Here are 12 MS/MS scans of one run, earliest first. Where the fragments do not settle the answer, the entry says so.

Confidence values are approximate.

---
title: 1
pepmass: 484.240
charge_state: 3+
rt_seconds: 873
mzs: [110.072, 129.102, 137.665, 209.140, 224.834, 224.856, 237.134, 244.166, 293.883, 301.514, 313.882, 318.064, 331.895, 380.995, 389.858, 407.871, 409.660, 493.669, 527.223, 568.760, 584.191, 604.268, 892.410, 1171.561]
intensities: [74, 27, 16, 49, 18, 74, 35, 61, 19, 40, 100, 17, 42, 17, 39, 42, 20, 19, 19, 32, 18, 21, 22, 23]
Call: HVAENRDQDAAPK
Match probability: 70%
Competing matches: none found
Interpreted peaks:
110.072: imm. H
244.166: y(2)
209.140: a(2)
237.134: b(2)
568.760: b(10)^2+
129.102: y(1)-H2O
604.268: b(11)^2+

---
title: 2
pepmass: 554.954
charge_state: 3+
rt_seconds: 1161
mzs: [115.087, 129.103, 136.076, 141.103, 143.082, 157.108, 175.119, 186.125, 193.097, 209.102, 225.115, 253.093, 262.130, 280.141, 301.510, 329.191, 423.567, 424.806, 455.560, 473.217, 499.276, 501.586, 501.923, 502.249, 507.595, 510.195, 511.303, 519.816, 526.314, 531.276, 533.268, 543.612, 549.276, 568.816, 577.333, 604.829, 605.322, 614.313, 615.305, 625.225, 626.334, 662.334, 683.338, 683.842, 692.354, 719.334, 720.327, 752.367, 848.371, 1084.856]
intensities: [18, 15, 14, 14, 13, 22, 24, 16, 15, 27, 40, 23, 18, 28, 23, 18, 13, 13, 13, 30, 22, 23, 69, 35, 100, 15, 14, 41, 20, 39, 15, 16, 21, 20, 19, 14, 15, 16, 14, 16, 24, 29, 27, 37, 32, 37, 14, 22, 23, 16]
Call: AAHDDDINRGIRPGR
Match probability: 90%
Competing matches: none found
Theoretical neutral mass: 1661.8346 Da
Intensity explained: 45%
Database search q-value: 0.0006
Organism: Streptomyces peucetius
Interpreted peaks:
507.595: y(13)^3+
519.816: y(9)^2+
531.276: y(14)^3+
683.842: y(12)-NH3^2+
692.354: y(12)^2+
280.141: b(3)
626.334: y(11)-NH3^2+
175.119: y(1)
157.108: y(1)-H2O
752.367: y(13)-NH3^2+
549.276: precursor-NH3^3+
568.816: y(10)-NH3^2+
577.333: y(10)^2+
262.130: b(3)-H2O
115.087: a(2)
329.191: y(3)
625.225: b(6)
510.195: b(5)
511.303: y(9)-NH3^2+
143.082: b(2)

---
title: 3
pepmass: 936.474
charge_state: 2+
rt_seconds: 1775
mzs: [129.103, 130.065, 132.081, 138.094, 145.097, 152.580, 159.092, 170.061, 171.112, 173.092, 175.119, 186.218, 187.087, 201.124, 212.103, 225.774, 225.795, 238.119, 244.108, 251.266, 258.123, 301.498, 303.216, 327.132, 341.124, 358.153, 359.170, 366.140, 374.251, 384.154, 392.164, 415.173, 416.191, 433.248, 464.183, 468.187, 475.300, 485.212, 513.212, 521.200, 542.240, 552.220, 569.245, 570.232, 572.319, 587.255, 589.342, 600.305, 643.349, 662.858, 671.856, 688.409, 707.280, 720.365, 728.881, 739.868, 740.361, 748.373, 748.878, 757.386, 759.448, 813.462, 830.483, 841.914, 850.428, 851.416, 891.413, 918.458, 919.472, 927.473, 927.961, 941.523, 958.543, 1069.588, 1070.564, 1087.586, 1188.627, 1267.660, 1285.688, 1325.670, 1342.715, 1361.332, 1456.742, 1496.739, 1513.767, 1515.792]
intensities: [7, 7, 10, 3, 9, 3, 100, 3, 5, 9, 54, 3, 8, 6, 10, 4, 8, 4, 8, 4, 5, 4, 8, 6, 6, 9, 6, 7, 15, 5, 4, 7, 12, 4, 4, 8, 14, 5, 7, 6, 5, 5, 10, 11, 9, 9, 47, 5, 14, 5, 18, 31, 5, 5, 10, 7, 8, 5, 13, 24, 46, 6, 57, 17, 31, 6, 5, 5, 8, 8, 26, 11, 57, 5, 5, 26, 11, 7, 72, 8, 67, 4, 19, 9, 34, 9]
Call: none found

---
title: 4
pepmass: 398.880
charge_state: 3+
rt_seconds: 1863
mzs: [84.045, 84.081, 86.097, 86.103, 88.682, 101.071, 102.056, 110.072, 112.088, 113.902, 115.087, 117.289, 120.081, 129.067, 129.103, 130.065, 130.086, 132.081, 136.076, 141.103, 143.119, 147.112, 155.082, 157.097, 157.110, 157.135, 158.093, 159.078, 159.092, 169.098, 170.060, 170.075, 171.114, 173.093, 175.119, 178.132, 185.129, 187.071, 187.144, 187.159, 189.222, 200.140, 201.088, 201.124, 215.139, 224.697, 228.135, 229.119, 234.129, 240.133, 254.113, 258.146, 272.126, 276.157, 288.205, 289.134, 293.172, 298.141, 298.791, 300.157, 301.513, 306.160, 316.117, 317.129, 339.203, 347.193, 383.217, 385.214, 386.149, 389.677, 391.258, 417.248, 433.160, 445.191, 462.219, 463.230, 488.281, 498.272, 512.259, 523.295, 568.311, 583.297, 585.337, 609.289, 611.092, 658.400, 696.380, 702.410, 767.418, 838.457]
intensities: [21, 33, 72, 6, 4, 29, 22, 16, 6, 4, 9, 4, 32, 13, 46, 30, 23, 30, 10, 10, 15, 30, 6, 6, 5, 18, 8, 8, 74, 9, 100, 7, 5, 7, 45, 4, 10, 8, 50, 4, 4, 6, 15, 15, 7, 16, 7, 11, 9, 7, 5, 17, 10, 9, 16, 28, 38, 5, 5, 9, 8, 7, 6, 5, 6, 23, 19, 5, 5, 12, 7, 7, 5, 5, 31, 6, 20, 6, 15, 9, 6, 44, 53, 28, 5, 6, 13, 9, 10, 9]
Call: GAVEAAIAEAHR
Match probability: 99%
Competing matches: none found
Theoretical neutral mass: 1193.6153 Da
Intensity explained: 26%
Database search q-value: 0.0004
Interpreted peaks:
86.097: imm. L/I
175.119: y(1)
583.297: y(5)
101.071: a(2)
102.056: imm. E
84.045: imm. E-H2O
383.217: y(3)
110.072: imm. H
512.259: y(4)
696.380: y(6)
129.067: b(2)
272.126: int. EAA
767.418: y(7)
838.457: y(8)
300.157: int. AVE
158.093: y(1)-NH3
228.135: b(3)
112.088: imm. R-NH3
200.140: a(3)
157.110: y(1)-H2O
254.113: int. EAA-H2O

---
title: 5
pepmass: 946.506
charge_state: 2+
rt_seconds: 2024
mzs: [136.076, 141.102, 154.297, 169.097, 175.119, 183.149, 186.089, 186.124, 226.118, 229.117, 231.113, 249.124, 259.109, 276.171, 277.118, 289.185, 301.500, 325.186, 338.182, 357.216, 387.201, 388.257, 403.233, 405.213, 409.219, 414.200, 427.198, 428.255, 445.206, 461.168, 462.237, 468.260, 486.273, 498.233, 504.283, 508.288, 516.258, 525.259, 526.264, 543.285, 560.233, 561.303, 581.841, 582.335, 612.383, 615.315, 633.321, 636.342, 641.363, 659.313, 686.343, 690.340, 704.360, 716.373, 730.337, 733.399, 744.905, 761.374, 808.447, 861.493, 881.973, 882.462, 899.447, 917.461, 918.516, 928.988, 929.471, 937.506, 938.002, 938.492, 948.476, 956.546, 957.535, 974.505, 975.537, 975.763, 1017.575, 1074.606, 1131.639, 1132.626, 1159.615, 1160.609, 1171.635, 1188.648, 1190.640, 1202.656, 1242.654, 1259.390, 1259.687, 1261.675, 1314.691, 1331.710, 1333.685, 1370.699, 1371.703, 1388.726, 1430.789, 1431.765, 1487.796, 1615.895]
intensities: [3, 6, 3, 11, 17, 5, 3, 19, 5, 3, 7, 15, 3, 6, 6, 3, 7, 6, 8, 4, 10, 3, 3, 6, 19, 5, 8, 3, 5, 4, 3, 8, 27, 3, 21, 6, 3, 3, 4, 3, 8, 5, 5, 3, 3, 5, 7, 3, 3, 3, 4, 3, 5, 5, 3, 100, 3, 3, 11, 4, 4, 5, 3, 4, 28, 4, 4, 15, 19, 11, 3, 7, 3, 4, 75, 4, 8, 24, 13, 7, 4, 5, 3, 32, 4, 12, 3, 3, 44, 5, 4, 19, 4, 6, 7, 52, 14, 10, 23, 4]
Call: HINRLRPGDTVEVETR
Match probability: 40%
Competing matches: none found
Interpreted peaks:
1388.726: b(12)
1259.687: b(11)
486.273: y(4)-H2O
1487.796: b(13)
504.283: y(4)
938.002: precursor-NH3^2+
175.119: y(1)
937.506: precursor-H2O^2+
387.201: y(3)-H2O
633.321: y(5)
1371.703: y(12)
276.171: y(2)
405.213: y(3)
615.315: y(5)-H2O
1160.609: b(10)
948.476: y(8)
1242.654: b(11)-NH3

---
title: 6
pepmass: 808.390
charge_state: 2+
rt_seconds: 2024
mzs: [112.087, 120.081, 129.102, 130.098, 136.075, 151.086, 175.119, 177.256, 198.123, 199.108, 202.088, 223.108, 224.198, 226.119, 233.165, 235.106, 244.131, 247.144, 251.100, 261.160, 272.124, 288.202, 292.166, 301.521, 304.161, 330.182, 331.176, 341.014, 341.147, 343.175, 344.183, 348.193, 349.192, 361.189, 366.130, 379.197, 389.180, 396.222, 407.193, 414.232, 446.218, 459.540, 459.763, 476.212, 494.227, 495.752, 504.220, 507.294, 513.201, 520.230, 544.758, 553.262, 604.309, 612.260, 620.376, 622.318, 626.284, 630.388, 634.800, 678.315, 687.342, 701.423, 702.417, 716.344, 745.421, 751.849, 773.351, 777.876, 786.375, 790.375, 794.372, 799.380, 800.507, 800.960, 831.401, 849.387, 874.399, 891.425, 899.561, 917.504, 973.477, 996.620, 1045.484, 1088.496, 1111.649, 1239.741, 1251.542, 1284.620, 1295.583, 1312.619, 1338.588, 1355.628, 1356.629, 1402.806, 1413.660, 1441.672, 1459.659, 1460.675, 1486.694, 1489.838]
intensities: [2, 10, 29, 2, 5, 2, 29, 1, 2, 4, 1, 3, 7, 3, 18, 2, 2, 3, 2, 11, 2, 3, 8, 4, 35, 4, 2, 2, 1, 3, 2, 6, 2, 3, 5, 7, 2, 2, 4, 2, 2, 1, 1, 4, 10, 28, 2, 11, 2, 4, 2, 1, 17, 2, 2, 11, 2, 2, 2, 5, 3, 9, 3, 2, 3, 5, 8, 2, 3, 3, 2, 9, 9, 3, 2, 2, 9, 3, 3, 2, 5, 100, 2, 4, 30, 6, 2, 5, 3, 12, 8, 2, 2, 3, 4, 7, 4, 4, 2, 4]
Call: IFSYDVTGGRSEER
Match probability: 99%
Competing matches: none found
Theoretical neutral mass: 1614.7638 Da
Intensity explained: 41%
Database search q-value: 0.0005
Interpreted peaks:
304.161: y(2)
175.119: y(1)
495.752: y(9)^2+
233.165: a(2)
1312.619: b(12)
261.160: b(2)
120.081: imm. F
874.399: y(8)-NH3
799.380: precursor-H2O^2+
773.351: y(7)-NH3
1338.588: y(12)-NH3
1441.672: b(13)
348.193: b(3)
678.315: y(12)^2+
973.477: y(9)-NH3
366.130: int. SYD
136.075: imm. Y
751.849: y(13)^2+
1284.620: a(12)
330.182: b(3)-H2O
1088.496: y(10)-NH3
520.230: y(4)
1413.660: a(13)
790.375: y(7)
891.425: y(8)
1295.583: b(12)-NH3
513.201: int. FSYD
1356.629: y(12) isotope
446.218: y(8)^2+
634.800: y(11)^2+
1355.628: y(12)
626.284: b(5)
112.087: imm. R-NH3
544.758: y(10)-NH3^2+
553.262: y(10)^2+

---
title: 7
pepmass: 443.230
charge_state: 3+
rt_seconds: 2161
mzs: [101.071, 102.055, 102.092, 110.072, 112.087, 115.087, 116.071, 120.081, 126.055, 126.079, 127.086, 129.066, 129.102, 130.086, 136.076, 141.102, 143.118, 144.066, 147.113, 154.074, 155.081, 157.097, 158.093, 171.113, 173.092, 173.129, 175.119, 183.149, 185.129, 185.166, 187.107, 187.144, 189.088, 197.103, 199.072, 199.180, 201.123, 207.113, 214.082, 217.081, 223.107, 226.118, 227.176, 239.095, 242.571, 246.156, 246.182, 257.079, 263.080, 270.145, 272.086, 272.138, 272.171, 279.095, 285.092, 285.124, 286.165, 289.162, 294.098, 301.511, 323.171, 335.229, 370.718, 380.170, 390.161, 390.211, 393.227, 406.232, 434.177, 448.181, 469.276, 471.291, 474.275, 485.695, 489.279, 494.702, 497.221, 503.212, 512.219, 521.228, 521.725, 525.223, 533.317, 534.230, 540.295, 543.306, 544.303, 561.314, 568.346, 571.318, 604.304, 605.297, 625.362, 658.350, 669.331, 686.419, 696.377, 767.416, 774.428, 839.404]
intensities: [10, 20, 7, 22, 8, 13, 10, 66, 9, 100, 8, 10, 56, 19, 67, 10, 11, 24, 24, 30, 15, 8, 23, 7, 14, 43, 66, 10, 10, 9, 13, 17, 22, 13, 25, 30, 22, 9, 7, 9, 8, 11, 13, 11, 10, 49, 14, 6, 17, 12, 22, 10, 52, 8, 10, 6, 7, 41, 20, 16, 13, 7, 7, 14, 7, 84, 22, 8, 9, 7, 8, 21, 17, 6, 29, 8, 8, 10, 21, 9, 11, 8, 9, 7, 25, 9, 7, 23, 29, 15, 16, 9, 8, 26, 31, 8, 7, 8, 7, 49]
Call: GRIFSYDVTGGR
Match probability: 99%
Competing matches: none found
Theoretical neutral mass: 1326.6680 Da
Intensity explained: 27%
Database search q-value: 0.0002
Organism: Streptomyces peucetius
Interpreted peaks:
390.211: y(4)
136.076: imm. Y
120.081: imm. F
175.119: y(1)
839.404: b(7)
289.162: y(3)
489.279: y(5)
158.093: y(1)-NH3
561.314: b(5)
604.304: y(6)
197.103: b(2)-NH3
272.138: y(3)-NH3
543.306: b(5)-H2O
533.317: a(5)
112.087: imm. R-NH3

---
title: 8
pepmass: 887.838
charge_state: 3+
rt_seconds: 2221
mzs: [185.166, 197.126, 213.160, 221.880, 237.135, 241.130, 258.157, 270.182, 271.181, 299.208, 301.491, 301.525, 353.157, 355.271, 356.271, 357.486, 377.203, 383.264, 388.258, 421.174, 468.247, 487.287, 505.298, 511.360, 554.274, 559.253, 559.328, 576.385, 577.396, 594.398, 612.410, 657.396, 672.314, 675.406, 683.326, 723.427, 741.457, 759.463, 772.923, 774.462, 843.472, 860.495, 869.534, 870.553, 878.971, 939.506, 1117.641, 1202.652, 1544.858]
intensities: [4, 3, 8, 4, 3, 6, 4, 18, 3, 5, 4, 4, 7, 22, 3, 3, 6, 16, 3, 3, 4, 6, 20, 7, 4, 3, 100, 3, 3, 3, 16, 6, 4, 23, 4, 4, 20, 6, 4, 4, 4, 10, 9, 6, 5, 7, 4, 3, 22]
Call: no reliable match

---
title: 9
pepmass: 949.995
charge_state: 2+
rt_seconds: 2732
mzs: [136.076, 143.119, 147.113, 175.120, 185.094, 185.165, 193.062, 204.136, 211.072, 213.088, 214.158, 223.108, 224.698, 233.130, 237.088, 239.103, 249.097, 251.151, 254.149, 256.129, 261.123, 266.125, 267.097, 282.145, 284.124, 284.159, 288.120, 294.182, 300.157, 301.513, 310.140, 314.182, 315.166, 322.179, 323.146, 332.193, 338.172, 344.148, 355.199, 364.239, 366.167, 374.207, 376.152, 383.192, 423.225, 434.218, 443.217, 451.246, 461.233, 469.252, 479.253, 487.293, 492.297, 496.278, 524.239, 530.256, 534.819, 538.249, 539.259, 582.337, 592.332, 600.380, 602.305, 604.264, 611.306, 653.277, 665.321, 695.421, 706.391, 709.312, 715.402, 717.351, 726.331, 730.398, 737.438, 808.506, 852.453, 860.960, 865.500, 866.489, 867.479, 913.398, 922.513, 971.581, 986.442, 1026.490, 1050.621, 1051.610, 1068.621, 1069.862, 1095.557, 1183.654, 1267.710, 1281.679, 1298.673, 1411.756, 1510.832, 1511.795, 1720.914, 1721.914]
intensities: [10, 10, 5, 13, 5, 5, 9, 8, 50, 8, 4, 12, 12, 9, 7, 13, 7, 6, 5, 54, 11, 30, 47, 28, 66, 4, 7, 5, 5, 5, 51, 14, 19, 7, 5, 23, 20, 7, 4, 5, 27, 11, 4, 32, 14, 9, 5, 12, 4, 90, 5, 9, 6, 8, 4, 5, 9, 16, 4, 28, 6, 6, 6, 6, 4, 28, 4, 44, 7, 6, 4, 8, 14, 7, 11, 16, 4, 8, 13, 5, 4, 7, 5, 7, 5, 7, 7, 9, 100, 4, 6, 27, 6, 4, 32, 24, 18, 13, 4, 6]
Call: unidentified

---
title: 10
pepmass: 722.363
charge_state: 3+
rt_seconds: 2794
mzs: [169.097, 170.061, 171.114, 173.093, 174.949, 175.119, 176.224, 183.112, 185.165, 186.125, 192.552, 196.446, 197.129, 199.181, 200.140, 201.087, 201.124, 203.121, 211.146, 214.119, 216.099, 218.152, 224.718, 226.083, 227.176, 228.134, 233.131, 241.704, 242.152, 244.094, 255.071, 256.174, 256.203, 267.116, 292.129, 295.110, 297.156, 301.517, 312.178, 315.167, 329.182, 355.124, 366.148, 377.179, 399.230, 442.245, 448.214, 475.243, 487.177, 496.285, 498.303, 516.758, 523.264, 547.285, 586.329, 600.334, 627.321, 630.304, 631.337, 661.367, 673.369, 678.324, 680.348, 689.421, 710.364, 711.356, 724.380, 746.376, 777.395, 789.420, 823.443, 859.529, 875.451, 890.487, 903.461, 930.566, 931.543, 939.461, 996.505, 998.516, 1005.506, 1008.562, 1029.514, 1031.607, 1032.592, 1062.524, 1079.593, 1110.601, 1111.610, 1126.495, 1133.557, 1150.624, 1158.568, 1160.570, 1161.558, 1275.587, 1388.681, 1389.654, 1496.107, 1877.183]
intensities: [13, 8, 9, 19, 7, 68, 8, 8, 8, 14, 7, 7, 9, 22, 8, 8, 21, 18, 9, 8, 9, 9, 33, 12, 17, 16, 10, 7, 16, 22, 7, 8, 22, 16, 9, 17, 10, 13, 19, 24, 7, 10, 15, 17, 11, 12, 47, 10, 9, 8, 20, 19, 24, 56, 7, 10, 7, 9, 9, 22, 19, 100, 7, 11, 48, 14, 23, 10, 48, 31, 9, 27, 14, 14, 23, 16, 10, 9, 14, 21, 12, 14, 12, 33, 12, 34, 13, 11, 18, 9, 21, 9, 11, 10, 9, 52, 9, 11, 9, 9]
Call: VRELYQNEAGDLVMVASDR
Match probability: 99%
Competing matches: none found
Theoretical neutral mass: 2164.0583 Da
Intensity explained: 38%
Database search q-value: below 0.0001
Interpreted peaks:
678.324: y(6)
175.119: y(1)
547.285: y(5)
1275.587: b(11)
777.395: y(7)
448.214: y(4)
1062.524: y(10)
789.420: b(6)
903.461: b(7)
244.094: int. AGD
661.367: b(5)
1133.557: y(11)
498.303: b(4)
516.758: b(8)^2+
377.179: y(3)
890.487: y(8)
1005.506: y(9)
1160.570: b(10)
1388.681: b(12)
216.099: y(4)-NH3^2+
256.174: b(2)

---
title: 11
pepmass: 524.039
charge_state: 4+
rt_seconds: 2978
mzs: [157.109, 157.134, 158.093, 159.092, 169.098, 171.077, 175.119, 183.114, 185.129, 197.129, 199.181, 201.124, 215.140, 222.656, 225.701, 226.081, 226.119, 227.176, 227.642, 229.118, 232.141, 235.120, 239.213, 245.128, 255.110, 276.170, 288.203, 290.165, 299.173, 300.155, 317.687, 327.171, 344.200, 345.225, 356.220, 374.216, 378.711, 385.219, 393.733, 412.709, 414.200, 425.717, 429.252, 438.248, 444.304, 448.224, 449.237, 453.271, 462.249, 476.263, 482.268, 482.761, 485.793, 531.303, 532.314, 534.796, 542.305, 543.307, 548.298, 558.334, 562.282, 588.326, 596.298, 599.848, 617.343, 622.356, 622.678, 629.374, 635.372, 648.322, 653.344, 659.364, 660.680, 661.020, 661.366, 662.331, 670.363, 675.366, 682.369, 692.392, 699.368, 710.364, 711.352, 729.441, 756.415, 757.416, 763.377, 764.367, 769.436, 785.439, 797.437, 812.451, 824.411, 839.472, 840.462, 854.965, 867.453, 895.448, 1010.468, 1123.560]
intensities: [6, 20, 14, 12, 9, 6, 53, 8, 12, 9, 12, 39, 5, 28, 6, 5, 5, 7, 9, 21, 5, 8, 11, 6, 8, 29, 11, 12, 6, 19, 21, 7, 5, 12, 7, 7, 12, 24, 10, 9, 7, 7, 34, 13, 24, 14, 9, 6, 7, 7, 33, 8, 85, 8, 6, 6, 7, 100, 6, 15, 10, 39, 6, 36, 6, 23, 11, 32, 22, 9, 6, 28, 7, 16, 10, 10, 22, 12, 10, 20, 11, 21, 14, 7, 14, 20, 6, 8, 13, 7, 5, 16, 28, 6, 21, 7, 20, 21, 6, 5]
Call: LDRPPMNALDIAVQDRLR
Match probability: 99%
Competing matches: none found
Theoretical neutral mass: 2092.1211 Da
Intensity explained: 59%
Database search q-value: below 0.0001
Organism: Streptomyces peucetius
Interpreted peaks:
543.307: y(9)^2+
485.793: y(8)^2+
175.119: y(1)
201.124: a(2)
599.848: y(10)^2+
429.252: y(7)^2+
482.268: b(4)
824.411: b(7)
222.656: y(3)^2+
444.304: y(3)
385.219: b(3)
670.363: y(5)-NH3
635.372: y(11)^2+
710.364: b(6)
840.462: y(7)-NH3
895.448: b(8)
229.118: b(2)
157.134: int. AL-CO
692.392: y(12)^2+
867.453: a(8)
300.155: int. ALD
661.020: y(17)^3+ isotope
448.224: b(8)^2+
158.093: y(1)-NH3
769.436: y(6)-NH3
290.165: b(5)^2+
185.129: int. AL
288.203: y(2)
393.733: y(6)^2+
682.369: a(6)
562.282: b(10)^2+
412.709: b(7)^2+
660.680: y(17)^3+
414.200: int. NALD
542.305: y(4)-NH3
854.965: y(15)^2+
157.109: y(1)-H2O
534.796: y(9)-NH3^2+
299.173: int. NAL
344.200: y(5)^2+
797.437: y(14)-H2O^2+
1123.560: b(10)

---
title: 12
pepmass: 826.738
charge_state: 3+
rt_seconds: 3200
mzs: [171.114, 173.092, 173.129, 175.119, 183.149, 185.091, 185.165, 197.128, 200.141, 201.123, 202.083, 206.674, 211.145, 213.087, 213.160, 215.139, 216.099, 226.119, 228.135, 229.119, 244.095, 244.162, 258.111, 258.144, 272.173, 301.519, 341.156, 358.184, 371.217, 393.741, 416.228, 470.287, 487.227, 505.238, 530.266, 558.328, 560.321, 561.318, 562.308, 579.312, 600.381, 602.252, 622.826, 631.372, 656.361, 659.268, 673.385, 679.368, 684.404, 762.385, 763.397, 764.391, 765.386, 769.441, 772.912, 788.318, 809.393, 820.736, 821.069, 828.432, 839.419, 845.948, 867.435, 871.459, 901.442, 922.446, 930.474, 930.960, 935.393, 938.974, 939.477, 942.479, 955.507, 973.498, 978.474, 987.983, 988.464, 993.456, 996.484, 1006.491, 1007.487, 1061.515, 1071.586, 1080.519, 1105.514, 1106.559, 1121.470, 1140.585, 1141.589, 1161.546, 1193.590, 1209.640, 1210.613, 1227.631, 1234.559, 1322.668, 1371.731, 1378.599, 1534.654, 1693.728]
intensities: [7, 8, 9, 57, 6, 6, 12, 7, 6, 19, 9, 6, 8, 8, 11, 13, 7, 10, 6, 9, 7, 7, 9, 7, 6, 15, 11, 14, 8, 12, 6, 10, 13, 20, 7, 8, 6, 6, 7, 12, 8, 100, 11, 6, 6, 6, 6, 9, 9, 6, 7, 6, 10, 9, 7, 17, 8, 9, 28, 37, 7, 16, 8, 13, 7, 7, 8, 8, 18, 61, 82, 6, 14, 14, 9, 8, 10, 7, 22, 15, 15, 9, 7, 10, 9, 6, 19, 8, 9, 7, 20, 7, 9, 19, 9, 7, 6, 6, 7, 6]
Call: SDRENGEFWLSGQGELWVGRR
Match probability: 99%
Competing matches: none found
Theoretical neutral mass: 2477.1836 Da
Intensity explained: 52%
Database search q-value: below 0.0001
Interpreted peaks:
602.252: b(5)
939.477: y(16)^2+ isotope
938.974: y(16)^2+
175.119: y(1)
821.069: precursor-NH3^3+
201.123: int. LS
1227.631: y(11)-NH3
1121.470: b(9)
935.393: b(8)
788.318: b(7)
845.948: y(14)^2+
955.507: y(8)-NH3
579.312: y(10)^2+
393.741: y(6)^2+
622.826: y(11)^2+
341.156: b(3)-H2O
470.287: y(4)-NH3
1234.559: b(10)
679.368: y(12)^2+
820.736: precursor-H2O^3+
173.129: int. LS-CO
769.441: y(6)-NH3
1141.589: y(10)-NH3 isotope
371.217: y(3)-NH3
1140.585: y(10)-NH3
930.474: y(16)-NH3^2+
901.442: y(15)-H2O^2+
244.162: y(4)^2+
244.095: int. EN
258.144: int. LSG
763.397: y(13)-H2O^2+
216.099: int. EN-CO
1378.599: b(12)
656.361: y(5)-NH3
673.385: y(5)
659.268: b(6)

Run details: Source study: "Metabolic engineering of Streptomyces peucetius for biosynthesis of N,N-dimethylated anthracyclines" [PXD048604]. The sample under study is from Streptomyces peucetius subsp. caesius. The protease used was trypsin. Spectra were acquired by HCD fragmentation; the instrument was Q Exactive HF.